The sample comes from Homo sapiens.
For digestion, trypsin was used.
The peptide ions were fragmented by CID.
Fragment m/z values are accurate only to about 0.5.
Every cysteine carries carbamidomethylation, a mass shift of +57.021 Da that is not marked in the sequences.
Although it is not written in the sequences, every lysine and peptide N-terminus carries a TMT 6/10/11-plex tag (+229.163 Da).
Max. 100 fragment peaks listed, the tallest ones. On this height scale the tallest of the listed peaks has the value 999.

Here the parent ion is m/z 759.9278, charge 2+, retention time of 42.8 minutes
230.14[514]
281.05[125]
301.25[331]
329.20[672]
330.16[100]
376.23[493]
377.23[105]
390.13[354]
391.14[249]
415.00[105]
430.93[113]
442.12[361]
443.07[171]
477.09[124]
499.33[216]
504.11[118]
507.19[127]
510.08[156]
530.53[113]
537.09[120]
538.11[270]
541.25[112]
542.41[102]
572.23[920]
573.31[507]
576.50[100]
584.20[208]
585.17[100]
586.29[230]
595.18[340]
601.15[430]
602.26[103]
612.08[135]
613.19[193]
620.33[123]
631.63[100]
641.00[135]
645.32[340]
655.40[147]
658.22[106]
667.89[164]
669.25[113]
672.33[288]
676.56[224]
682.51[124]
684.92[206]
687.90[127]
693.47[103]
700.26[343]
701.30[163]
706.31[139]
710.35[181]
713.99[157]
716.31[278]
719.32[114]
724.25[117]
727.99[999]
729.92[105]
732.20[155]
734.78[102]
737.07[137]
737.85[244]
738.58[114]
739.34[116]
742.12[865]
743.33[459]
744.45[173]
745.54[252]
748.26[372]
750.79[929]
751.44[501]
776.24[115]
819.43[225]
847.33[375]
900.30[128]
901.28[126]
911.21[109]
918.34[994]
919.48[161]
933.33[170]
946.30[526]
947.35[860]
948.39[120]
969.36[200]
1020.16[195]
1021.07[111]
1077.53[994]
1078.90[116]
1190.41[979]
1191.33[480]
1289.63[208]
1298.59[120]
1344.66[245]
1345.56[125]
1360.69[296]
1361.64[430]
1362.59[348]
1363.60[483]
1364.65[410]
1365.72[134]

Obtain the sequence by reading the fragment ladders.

The 2+ precursor at m/z 759.9278 corresponds to a neutral mass of 1517.841 Da.

y ions in order from the C-terminus, measured from water plus a proton (19.018):
y? 504.11: +485.09 = a gap that could be K(+229.16) + Q
y? 601.15: +97.04 = P
y? 933.33: +332.18 = a gap (residues unknown)
y? 1077.53: +144.20 = a gap that could be G + S
y? 1190.41: +112.88 = L/I
Spacing between the final y ion and MH+: 328.44 = V with the terminal +229.16

b ladder as read from the N-terminus, with a proton (1.007) as the base:
b1 329.20: +328.19 = V with the terminal +229.16
b2 442.12: +112.92 = L/I
b3 499.33: +57.21 = G
b4 586.29: +86.96 = S
b5 700.26: +113.97 = N
b6 847.33: +147.07 = F
b7 918.34: +71.01 = A
b? 1344.66: +426.32 = a gap (residues unknown)
MH+ minus water minus the last b ion: 156.18 = R

Across the two ladders, b 1344.66 to the complement of y 504.11: 328.91 = a gap (residues unknown)

Together the steps give VLGSNFAP(328.91 Da)R, with each open stretch written as its mass. Leu and Ile weigh the same, so both are written L.

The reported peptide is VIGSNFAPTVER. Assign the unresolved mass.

- TVE: calculated 329.159, observed 328.91
Total: 1517.840 Da calculated, 1517.841 Da from the precursor.

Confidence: 99%
Annotation:
504.11 → y(4)
601.15 → y(5)
933.33 → y(8)
1077.53 → y(10)
1190.41 → y(11)
329.20 → b(1)
442.12 → b(2)
499.33 → b(3)
586.29 → b(4)
700.26 → b(5)
847.33 → b(6)
918.34 → b(7)
1344.66 → b(11)
900.30 → b(7)-H2O
672.33 → y(6) or a(5)
750.79 → parent-H2O++
602.26 → y(5) isotope
701.30 → b(5) isotope
919.48 → b(7) isotope
1191.33 → y(11) isotope
1345.56 → b(11) isotope